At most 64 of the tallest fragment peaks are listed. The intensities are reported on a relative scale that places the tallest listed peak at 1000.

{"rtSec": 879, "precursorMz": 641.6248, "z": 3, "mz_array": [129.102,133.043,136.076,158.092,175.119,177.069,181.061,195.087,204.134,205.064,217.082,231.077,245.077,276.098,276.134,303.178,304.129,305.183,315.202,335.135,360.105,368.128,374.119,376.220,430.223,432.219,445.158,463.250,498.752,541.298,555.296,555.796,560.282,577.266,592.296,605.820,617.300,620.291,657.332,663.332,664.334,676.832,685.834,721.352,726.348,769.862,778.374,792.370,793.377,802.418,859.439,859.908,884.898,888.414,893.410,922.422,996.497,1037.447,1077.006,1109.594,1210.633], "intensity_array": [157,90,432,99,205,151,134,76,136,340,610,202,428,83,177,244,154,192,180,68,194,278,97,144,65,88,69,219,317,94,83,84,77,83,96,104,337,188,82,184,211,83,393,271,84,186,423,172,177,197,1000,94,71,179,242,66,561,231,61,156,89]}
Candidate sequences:
* M[+15.9949]GYNAC[+57.0215]TLHGGKGQEQR (99%)
Modified residues: oxidation on M1 and carbamidomethylation on C6; Share of listed intensity explained: 58%; Bond coverage: 15 of 16; Source protein: Probable ATP-dependent RNA helicase DDX23 (DDX23, Q9BUQ8); Residues: 687-703; Taxon: Homo sapiens; Order not fixed by the main ion series: G11-K12
Interpreted peaks: 133.043 C(cam) immonium, 136.076 Y immonium, 158.092 y1-NH3, 175.119 y1, 177.069 a2, 195.087 int HG, 205.064 b2, 303.178 y2, 304.129 b3-CH4SO, 335.135 int GYN, 368.128 b3, 430.223 y8^2, 432.219 y3, 498.752 y9^2, 555.296 y10^2, 555.796 y10^2 isotope, 560.282 y4, 605.820 y11^2, 617.300 y5, 620.291 parent-CH4SO^3, 676.832 y12-H2O^2, 685.834 y12^2, 721.352 y13^2, 769.862 y14-NH3^2, 778.374 y14^2, 802.418 y7, 859.439 y8, 859.908 y15^2, 888.414 y16^2, 996.497 y9, 1210.633 y11

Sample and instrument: The origin of the sample is Homo sapiens. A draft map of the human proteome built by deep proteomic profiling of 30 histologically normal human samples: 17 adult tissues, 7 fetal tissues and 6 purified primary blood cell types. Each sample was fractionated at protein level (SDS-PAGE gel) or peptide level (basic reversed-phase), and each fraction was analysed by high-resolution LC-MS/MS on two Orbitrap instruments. Sample details: clinical group: histologically normal; time: fetal; material: ovary; extract: basic reversed-phase peptide fractionation; method: basic reversed-phase fractionation, LTQ Orbitrap Elite; fraction: 14. The proteins were cleaved with trypsin. Fragmentation technique: HCD.